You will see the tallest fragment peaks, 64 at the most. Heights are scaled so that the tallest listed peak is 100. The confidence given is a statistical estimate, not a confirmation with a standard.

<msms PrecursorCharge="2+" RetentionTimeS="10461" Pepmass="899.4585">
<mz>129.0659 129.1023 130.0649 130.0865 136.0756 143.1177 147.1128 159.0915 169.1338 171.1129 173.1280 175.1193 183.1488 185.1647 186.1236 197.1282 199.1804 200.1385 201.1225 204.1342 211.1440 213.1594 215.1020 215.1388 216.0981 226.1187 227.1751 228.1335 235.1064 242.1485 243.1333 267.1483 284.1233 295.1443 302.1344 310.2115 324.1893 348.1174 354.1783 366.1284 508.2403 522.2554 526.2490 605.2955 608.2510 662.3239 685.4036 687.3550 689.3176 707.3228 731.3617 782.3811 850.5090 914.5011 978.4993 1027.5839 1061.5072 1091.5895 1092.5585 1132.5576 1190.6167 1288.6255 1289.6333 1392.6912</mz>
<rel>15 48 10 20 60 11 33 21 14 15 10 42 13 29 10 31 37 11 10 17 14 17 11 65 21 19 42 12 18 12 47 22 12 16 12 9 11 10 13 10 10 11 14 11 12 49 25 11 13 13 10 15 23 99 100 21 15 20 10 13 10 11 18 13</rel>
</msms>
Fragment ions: y1+ +K at 147.1128, y4+ +DM(+15.99)I at 522.2554, y6+ +IM(+15.99) at 782.3811, y8+ +PV at 978.4993, y9+ +L at 1091.5895, b2+ +EI at 243.1333, b6+ at 707.3228, y1-H2O+ at 129.1023, y1-NH3+ at 130.0865, y5-CH4SO+ at 605.2955, y8-CH4SO+ at 914.5011, y9-CH4SO+ at 1027.5839, b3-H2O+ at 324.1893, b5-H2O+ at 526.2490, b6-H2O+ at 689.3176, a2+ at 215.1388, int VDS-H2O at 284.1233, int VDS at 302.1344, int LPV at 310.2115, int DSY-H2O at 348.1174, int DSY at 366.1284, Y immonium at 136.0756
Likeliest peptide: EIVDSYLPVIM(+15.99)DM(+15.99)IK (good)
Modifications: oxidation on M11 and oxidation on M13 | Precursor error: +4.7 ppm | Intensity explained: 47% | Cleavages seen: 6 of 14 | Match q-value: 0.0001 | Protein: Prosaposin (PSAP, A0A674HLL1) | Taxon: Taeniopygia guttata | Precursor neutral mass: 1796.902 Da | Order taken from the database: E1-I2, V3-Y6, P8-V9, I10-M11, D12-I14

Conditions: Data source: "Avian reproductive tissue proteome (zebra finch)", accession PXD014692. The sample analysed here came from Taeniopygia guttata. Experimental condition: run type: fraction series; extract: RIPA buffer protein extract, SDS-PAGE in-gel tryptic digest. Digestion protease: trypsin. Instrument: Q Exactive (fragmentation by HCD).